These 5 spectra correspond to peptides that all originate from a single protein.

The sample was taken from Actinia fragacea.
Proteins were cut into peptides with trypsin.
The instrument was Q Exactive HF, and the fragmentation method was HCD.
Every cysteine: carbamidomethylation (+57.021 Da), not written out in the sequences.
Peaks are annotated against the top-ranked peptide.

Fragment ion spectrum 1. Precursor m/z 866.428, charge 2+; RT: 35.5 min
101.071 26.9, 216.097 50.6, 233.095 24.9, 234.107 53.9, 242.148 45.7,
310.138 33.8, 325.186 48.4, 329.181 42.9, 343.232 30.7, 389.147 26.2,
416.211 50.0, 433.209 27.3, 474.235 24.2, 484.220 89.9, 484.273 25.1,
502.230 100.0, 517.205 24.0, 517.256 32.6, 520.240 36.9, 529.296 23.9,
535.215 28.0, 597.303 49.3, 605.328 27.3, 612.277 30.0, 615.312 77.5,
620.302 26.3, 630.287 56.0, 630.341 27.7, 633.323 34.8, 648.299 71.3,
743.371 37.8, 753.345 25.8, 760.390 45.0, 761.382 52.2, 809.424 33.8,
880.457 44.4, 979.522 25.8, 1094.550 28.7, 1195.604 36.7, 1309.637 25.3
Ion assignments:
- y3+, 343.232
- y7+, 809.424
- y8+, 880.457
- y9+, 979.522
- y10+, 1094.550
- y11+, 1195.604
- y12+, 1309.637
- y14++, 760.390
- b3+, 310.138
- b7+, 753.345
- b5-NH3+, 520.240
- b6-H2O+, 620.302
- int. PLN, 325.186
- int. LNT, 329.181
- imm Q, 101.071
Candidate: (-17.03)-QTPLNTDVASHQNPVK [90%]

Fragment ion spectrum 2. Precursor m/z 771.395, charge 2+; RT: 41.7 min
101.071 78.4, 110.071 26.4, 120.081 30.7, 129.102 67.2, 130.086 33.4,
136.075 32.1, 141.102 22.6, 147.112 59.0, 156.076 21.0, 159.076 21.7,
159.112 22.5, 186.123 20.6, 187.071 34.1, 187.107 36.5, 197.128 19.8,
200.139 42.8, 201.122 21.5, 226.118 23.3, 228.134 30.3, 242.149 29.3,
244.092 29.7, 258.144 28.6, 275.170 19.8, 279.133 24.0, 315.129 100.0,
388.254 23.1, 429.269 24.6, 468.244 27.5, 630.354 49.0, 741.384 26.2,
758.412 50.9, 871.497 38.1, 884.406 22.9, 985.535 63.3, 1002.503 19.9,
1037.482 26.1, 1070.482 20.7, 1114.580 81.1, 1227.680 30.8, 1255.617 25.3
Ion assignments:
- y1+, 147.112
- y2+, 275.170
- y3+, 388.254
- y5+, 630.354
- y6+, 758.412
- y7+, 871.497
- y8+, 985.535
- y9+, 1114.580
- b2+, 187.071
- b3+, 315.129
- y1-H2O+, 129.102
- y1-NH3+, 130.086
- y2-NH3+, 258.144
- y6-NH3+, 741.384
- a2+, 159.076
- int. NL-CO, 200.139
- int. NL, 228.134
- int. QL, 242.149
- int. DQ, 244.092
- imm Q, 101.071
Candidate: ADQLENLQNQLQK [99%]

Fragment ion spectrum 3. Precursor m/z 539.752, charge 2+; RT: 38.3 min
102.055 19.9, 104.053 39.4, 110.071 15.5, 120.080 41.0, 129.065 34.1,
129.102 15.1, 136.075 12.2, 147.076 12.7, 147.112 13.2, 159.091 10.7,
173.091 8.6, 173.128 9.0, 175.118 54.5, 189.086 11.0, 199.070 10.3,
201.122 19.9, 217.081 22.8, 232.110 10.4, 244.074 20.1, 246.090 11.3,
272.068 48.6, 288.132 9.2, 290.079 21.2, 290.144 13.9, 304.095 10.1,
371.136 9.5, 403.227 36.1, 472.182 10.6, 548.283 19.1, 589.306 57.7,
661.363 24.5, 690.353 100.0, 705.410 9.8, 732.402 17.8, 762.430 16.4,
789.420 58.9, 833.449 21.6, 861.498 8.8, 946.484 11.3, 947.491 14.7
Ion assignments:
- y1+, 175.118
- y2+, 290.144
- y3+, 403.227
- y4+, 589.306
- y5+, 690.353
- y6+, 789.420
- b2+, 290.079
- b2-H2O+, 272.068
- b3-H2O+, 371.136
- b4-H2O+, 472.182
- a1+, 102.055
- int. VT-CO, 173.128
- int. VT, 201.122
- int. TW, 288.132
- imm W, 159.091
Candidate: ECVTWLDR [99%]

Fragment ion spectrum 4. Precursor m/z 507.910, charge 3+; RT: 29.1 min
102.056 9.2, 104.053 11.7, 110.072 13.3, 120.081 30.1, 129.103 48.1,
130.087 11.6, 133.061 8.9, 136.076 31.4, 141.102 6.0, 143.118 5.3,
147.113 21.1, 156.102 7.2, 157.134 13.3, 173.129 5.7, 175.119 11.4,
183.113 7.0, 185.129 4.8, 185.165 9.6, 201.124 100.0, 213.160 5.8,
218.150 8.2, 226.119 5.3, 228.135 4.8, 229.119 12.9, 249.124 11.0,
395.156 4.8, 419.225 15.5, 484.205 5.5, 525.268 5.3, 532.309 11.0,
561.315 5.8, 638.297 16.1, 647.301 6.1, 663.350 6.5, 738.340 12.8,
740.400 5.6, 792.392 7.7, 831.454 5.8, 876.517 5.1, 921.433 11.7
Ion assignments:
- y1+, 147.113
- y2+, 218.150
- y4+, 419.225
- y5+, 532.309
- y6+, 663.350
- y7+, 792.392
- y8+, 921.433
- y9++, 525.268
- y11++, 647.301
- b2+, 229.119
- y1-H2O+, 129.103
- y1-NH3+, 130.087
- y11-H2O++, 638.297
- a2+, 201.124
- imm E, 102.056
- imm M, 104.053
Candidate: DIEDKEEMLSNAK [99%]

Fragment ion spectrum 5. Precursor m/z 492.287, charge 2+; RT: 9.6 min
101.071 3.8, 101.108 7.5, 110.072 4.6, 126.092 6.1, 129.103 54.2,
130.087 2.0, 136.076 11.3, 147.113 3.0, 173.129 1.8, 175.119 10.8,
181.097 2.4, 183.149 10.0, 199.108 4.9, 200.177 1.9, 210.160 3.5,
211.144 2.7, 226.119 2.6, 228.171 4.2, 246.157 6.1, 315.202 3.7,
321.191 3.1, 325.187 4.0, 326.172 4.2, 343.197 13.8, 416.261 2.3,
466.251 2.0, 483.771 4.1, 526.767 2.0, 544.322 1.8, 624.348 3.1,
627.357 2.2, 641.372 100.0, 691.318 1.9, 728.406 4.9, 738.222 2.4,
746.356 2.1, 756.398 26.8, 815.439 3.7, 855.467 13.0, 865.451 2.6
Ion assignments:
- y1+, 175.119
- y3+, 416.261
- y4+, 544.322
- y5+, 641.372
- y5++, 321.191
- y6+, 756.398
- y7+, 855.467
- b2+, 228.171
- b3+, 343.197
- y5-NH3+, 624.348
- b2-H2O+, 210.160
- b2-NH3+, 211.144
- b3-H2O+, 325.187
- b3-NH3+, 326.172
- a1+, 101.108
- a2+, 200.177
- a3+, 315.202
- prec-NH3++, 483.771
- int. PQ, 226.119
- imm Q, 101.071
Candidate: KVDPQLQR [99%]

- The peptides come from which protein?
  Nesprin-1-like (LOC116308019, A0A6P8J3K3, Actinia tenebrosa).